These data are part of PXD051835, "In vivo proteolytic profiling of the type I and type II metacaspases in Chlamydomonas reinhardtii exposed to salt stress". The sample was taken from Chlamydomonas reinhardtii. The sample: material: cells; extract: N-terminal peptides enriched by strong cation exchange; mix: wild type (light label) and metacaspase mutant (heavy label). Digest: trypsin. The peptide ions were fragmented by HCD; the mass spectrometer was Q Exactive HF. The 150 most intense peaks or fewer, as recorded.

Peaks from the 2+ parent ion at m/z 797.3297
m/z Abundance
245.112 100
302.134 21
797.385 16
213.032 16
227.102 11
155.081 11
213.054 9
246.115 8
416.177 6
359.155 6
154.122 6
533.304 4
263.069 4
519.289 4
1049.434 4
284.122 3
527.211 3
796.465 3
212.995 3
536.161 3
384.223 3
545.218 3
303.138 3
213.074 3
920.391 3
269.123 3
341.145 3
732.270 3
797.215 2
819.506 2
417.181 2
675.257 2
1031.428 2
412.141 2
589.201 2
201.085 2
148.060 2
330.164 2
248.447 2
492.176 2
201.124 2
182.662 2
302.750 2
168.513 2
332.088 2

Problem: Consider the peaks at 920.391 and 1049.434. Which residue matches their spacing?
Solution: The separation is 129.043, consistent with glutamate (E) at residue mass 129.043.

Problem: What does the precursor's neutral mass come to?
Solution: The expression (m/z − 1.00728) × 2 evaluates to 1592.645 Da.

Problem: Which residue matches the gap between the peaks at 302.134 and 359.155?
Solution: The separation is 57.021, consistent with glycine (G) at residue mass 57.021.

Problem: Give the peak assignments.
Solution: 245.112 y2, 302.134 y3, 227.102 y2-H2O, 155.081 int. GP, 246.115 y2 iso1, 416.177 y5, 359.155 y4, 263.069 int. DM(ox), 1049.434 b10, 284.122 y3-H2O, 527.211 y6-H2O, 545.218 y6, 303.138 y3 iso1, 920.391 b9, 269.123 int. GGGP, 341.145 y4-H2O, 417.181 y5 iso1, 1031.428 b10-H2O, 201.085 int. EA, 148.060 y1, 330.164 int. TID, 201.124 b2

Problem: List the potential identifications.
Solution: VTIDM(ox)SGEAEEGGGPE, firm, 99%